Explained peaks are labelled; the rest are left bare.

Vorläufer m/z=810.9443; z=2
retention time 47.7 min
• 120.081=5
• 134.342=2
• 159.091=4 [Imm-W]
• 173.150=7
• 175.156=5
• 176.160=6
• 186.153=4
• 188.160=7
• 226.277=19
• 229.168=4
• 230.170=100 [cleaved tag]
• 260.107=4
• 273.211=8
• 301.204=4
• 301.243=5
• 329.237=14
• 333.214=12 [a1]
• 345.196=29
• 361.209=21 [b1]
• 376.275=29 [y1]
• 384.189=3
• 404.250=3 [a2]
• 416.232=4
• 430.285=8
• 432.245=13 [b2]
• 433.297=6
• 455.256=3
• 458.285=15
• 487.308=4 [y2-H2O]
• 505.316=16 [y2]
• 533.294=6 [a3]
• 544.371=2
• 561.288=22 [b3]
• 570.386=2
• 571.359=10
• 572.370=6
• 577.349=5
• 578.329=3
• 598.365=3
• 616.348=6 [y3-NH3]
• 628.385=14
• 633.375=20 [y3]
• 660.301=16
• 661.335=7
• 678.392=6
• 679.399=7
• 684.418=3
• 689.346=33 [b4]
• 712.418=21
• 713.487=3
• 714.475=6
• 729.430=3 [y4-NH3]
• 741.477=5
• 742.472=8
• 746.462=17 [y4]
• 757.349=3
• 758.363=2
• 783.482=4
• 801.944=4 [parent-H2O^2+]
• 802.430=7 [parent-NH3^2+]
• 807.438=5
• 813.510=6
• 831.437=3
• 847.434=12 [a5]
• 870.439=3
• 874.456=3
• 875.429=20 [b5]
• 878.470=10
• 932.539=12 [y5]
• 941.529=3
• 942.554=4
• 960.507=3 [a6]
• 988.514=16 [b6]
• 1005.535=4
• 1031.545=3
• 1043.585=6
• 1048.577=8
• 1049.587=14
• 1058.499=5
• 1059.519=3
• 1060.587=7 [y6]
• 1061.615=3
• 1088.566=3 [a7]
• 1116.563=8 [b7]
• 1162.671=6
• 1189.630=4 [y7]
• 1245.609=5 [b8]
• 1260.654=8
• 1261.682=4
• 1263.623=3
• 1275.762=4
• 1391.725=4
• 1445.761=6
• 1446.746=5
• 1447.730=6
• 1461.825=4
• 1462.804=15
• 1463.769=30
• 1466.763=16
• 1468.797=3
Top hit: (+229.16)-MAEQWLQEK(+229.16), 0.99
Modifications: a TMT 6/10/11-plex tag on the N-terminus and a TMT 6/10/11-plex tag on K9
Precursor mass error: -0.4 ppm
Explained intensity: 45%
Cleavages seen: 8 of 8
Protein match: Transcription elongation factor SPT6 (SUPT6H, Q7KZ85)
Location: 1677-1685
Measured neutral mass: 1619.874 Da
Residues whose order the peaks leave open: none

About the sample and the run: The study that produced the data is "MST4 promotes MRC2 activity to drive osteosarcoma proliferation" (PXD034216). Sampled organism(s): Homo sapiens. Experimental condition: strain: SaOS-2; material: osteosarcoma cells; tmt mix: MST4 overexpression and empty vector control, three replicates each. Protease: trypsin. How were the spectra acquired? On Orbitrap Fusion, using HCD.